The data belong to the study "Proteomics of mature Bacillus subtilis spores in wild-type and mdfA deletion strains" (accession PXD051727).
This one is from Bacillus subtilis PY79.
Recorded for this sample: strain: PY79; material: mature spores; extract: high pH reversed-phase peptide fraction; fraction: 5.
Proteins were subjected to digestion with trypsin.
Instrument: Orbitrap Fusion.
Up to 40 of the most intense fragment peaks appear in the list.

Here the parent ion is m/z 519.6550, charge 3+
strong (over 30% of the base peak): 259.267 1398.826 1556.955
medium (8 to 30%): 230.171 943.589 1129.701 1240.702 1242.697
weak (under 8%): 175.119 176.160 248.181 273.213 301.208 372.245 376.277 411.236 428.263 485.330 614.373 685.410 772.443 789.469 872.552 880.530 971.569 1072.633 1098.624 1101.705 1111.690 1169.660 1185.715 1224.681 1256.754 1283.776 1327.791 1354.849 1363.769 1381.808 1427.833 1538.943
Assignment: (tmt)-AAIEASK(tmt)PGVR
Chance of being right: 0.99
PTMs: a TMT 6/10/11-plex tag on the N-terminus and a TMT 6/10/11-plex tag on K7; Formula: C63[13C]8H123N17[15N]2O19; Intensity explained: 57%; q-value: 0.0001; Protein match: Putative dipeptidase YkvY (ykvY, O31689); Taxon: Bacillus subtilis; Order taken from the database: P8-G9
Annotated peaks: 175.119: y1 +R, 428.263: y4 +PGV, 872.552: y6 +SK(tmt), 943.589: y7 +A, 1072.633: y8 +E, 1185.715: y9 +I, 1256.754: y10 +A, 301.208: b1 +(tmt)-A, 372.245: b2 +A, 485.330: b3 +I, 614.373: b4 +E, 685.410: b5 +A, 772.443: b6 +S, 1129.701: b7 +K(tmt), 1283.776: b9 +PG, 411.236: y4-NH3, 1111.690: b7-H2O, 273.213: a1, 1101.705: a7, 1556.955: parent, 230.171: whole tag